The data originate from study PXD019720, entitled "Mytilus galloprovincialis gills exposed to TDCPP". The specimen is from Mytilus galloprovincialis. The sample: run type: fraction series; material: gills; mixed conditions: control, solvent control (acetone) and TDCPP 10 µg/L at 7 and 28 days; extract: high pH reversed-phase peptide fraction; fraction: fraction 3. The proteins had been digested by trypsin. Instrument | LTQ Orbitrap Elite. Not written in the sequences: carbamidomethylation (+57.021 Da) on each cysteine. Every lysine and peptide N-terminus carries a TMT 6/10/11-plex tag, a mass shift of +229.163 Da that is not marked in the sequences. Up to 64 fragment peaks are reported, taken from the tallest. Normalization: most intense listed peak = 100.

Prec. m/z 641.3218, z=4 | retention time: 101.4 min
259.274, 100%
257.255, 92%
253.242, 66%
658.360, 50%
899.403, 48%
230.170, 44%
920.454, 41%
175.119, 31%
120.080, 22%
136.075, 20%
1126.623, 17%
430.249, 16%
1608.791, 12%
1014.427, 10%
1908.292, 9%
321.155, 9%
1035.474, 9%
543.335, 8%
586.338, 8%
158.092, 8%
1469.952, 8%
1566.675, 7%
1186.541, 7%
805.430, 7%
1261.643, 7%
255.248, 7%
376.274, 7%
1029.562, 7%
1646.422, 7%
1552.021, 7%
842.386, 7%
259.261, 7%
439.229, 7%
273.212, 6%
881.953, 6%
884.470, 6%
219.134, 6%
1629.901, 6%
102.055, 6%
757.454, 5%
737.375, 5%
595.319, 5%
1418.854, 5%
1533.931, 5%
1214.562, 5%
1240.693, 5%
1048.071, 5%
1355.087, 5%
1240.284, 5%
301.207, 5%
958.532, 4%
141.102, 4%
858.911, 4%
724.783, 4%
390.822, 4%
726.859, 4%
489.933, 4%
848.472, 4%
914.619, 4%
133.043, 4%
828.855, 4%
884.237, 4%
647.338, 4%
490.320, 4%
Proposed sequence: AELDFDDRKDGSCGVTYR
ID confidence: 0.99
Modified residues: only the fixed ones | Molecular formula: C103[13C]8H174N28[15N]2O37S | Calculated monoisotopic mass: 2561.2586 Da | Precursor mass error: -0.2 ppm | Share of listed intensity explained: 42% | Bonds covered: 13 of 17 | Protein: Calponin-homology (CH) domain-containing protein (MGAL_10B092334B, A0A8B6CEG0) | Position in protein: 2366-2383 | Species: Mytilus galloprovincialis | Order taken from the database: R8-K9, S12-C13, G14-V15, T16-Y17
Peak identities: y_1+ 175.119, y_3+ 439.229, y_5+ 595.319, y_7+ 842.386, y_8+ 899.403, y_9+ 1014.427, b_1+ 301.207, b_2+ 430.249, b_3+ 543.335, b_4+ 658.360, b_5+ 805.430, b_6+ 920.454, b_7+ 1035.474, y_1-NH3+ 158.092, y_2-NH3+ 321.155, a_1+ 273.212, E immonium 102.055, F immonium 120.080, C(cam) immonium 133.043, Y immonium 136.075, intact tag 230.170